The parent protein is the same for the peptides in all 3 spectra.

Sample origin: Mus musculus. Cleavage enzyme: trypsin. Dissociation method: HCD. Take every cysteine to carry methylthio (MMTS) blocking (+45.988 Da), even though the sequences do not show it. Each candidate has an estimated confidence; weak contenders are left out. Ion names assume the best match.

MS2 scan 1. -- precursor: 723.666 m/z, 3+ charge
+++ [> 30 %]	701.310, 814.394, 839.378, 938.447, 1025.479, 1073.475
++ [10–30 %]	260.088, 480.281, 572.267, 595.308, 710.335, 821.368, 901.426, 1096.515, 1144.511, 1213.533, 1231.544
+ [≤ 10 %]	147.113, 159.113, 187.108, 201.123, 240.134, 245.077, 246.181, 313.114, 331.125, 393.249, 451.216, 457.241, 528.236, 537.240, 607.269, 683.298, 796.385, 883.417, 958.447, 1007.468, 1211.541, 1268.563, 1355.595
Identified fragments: 147.113 y1, 246.181 y2, 393.249 y3, 480.281 y4, 595.308 y5, 710.335 y6, 839.378 y7, 938.447 y8, 1025.479 y9, 1096.515 y10, 1211.541 y11, 1268.563 y12, 1355.595 y13, 457.241 b4, 572.267 b5, 701.310 b6, 814.394 b7, 901.426 b8, 451.216 b8 2+, 958.447 b9, 1073.475 b10, 537.240 b10 2+, 1144.511 b11, 1231.544 b12, 821.368 y7-H2O, 1007.468 y9-H2O, 240.134 b2-NH3, 683.298 b6-H2O, 796.385 b7-H2O, 883.417 b8-H2O, 528.236 b10-H2O 2+, 1213.533 b12-H2O, 607.269 b12-H2O 2+, 159.113 int. SV-CO, 187.108 int. SV, 201.123 int. LS, 245.077 int. DE, 260.088 int. SGD, 331.125 int. SGDA
Sequence: KQEADELSGDASVEDDSFVK, secure, 99%

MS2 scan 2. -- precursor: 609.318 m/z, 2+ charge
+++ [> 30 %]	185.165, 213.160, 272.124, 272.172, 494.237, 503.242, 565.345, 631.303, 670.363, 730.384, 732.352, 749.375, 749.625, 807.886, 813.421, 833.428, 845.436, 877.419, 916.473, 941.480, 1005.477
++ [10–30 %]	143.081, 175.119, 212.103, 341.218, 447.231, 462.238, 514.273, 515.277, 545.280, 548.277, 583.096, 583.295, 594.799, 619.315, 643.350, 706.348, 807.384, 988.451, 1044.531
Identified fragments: 175.119 y1, 272.172 y2, 643.350 y6, 730.384 y7, 877.419 y8, 1005.477 y9, 503.242 y9 2+, 213.160 b2, 341.218 b3, 813.421 y8-CH4SO, 941.480 y9-CH4SO, 988.451 y9-NH3, 494.237 y9-H2O 2+, 185.165 a2
Sequence: IVQM[Oxidation]SGNSLPR, secure, 99%
Probably mixed in: ATGAALTPTEER (2+, m/z 608.81): 631.303 y5, 732.352 y6, 845.436 y7, 916.473 y8, 1044.531 y10

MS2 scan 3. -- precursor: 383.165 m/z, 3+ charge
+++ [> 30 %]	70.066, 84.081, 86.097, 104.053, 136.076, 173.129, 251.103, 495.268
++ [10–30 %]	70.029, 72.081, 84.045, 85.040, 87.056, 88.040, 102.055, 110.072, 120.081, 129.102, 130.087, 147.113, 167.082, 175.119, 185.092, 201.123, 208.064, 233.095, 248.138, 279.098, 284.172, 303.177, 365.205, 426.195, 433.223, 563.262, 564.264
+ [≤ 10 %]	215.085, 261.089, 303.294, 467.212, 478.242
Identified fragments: 147.113 y1, 284.172 y2, 495.268 y4, 248.138 y4 2+, 279.098 b2, 129.102 y1-H2O, 130.087 y1-NH3, 478.242 y4-NH3, 426.195 y7-H2O 2+, 261.089 b2-H2O, 88.040 a1, 251.103 a2, 70.066 immonium P, 84.045 immonium E-H2O, 84.081 immonium K-NH3, 87.056 immonium N, 102.055 immonium E, 104.053 immonium M, 110.072 immonium H, 136.076 immonium Y
Sequence: DYEMNPNHK, secure, 99%

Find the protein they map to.
SAFB-like transcription modulator (Sltm, Q8CH25).

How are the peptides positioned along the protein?
KQEADELSGDASVEDDSFVK (86-105), DYEMNPNHK (296-304), IVQMSGNSLPR (1004-1014).

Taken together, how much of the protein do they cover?
Together they cover 40 out of 1031 residues (4%).